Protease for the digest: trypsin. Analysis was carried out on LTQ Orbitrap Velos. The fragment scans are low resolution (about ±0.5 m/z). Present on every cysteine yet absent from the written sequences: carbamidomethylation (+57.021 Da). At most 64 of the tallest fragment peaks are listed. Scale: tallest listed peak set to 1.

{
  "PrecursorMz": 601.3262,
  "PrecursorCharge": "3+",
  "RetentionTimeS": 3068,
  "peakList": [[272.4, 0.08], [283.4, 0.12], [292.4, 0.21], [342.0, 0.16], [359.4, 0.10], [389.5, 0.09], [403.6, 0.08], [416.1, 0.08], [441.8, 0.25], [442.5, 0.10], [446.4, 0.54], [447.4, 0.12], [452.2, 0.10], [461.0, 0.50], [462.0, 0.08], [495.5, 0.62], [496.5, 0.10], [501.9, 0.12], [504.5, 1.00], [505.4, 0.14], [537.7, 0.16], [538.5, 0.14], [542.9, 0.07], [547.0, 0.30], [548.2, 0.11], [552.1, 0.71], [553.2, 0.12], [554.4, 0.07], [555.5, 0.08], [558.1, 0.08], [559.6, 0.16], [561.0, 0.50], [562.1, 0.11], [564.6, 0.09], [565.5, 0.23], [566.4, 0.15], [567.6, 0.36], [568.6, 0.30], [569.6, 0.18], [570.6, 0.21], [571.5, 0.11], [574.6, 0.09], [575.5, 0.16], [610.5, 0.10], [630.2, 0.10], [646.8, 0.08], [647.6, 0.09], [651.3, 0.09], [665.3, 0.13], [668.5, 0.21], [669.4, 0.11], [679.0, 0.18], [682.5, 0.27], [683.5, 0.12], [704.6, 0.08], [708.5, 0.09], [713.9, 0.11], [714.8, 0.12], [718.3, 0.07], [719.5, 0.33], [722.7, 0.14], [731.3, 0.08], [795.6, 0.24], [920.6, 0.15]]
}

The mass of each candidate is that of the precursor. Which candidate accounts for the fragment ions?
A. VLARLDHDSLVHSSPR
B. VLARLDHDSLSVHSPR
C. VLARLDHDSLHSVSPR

Choice A, VLARLDHDSLVHSSPR.

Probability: 0.99
Matched peaks: y(2) 272.4; y(5)^2+ 292.4; y(6)^2+ 342.0; y(3) 359.4; y(8)^2+ 441.8; y(4) 446.4; y(4) iso1 447.4; b(8)^2+ 461.0; b(9)-18^2+ 495.5; b(9)^2+ 504.5; b(10)-18^2+ 552.1; b(10)^2+ 561.0; y(10)^2+ 567.6; b(11)^2+ 610.5; b(6) 668.5; b(6) iso1 669.4; b(12)^2+ 679.0; y(6) 682.5; y(6) iso1 683.5; b(13)^2+ 722.7; y(7) 795.6; b(8) 920.6